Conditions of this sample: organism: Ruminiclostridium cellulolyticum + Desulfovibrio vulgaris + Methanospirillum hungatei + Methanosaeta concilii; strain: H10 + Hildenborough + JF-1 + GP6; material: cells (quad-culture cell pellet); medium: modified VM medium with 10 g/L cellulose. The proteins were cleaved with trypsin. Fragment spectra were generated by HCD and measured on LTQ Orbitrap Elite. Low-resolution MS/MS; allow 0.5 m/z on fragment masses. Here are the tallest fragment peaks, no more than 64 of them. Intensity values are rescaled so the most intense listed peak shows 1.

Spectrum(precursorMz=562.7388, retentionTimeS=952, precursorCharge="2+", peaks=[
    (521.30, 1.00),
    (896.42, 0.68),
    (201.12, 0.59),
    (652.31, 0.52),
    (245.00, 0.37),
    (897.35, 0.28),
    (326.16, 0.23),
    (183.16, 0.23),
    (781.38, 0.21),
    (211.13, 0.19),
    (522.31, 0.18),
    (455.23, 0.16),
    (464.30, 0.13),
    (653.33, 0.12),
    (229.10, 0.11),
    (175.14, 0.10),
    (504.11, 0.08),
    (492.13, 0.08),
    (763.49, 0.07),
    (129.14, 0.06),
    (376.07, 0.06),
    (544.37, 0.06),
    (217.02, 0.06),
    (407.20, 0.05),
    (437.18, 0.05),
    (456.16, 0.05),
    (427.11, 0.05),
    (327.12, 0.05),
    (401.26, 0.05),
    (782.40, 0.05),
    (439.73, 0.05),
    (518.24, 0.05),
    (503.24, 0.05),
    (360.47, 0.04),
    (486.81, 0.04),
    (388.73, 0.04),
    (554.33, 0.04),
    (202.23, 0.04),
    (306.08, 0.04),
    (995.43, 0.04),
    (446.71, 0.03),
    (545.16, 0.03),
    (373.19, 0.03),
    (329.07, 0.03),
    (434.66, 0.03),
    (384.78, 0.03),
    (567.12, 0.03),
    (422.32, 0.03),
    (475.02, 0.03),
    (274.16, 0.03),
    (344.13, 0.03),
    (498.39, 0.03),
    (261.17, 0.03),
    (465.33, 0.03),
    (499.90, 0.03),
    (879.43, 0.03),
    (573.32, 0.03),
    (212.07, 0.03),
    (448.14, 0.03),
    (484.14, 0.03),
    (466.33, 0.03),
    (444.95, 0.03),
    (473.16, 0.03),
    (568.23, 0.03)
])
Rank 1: EVDEMGGTMR, 0.99
Molecular formula: C43H73N13O18S2 | Calculated monoisotopic mass: 1123.4638 Da | Cleavages seen: 8 of 9 | Species: Ruminiclostridium cellulolyticum | Precursor neutral mass: 1123.463 Da | Order not fixed by the main ion series: T8-M9
Peak identities: 175.14 [y1]; 201.12 [a2]; 211.13 [b2-H2O]; 229.10 [b2]; 261.17 [y5++]; 326.16 [b3-H2O]; 344.13 [b3]; 407.20 [y3]; 455.23 [b4-H2O]; 456.16 [b4-H2O M+1]; 464.30 [y4]; 465.33 [y4 M+1]; 473.16 [b4]; 503.24 [y5-H2O]; 521.30 [y5]; 522.31 [y5 M+1]; 652.31 [y6]; 653.33 [y6 M+1]; 781.38 [y7]; 782.40 [y7 M+1]; 879.43 [y8-NH3]; 896.42 [y8]; 897.35 [y8 M+1]; 995.43 [y9]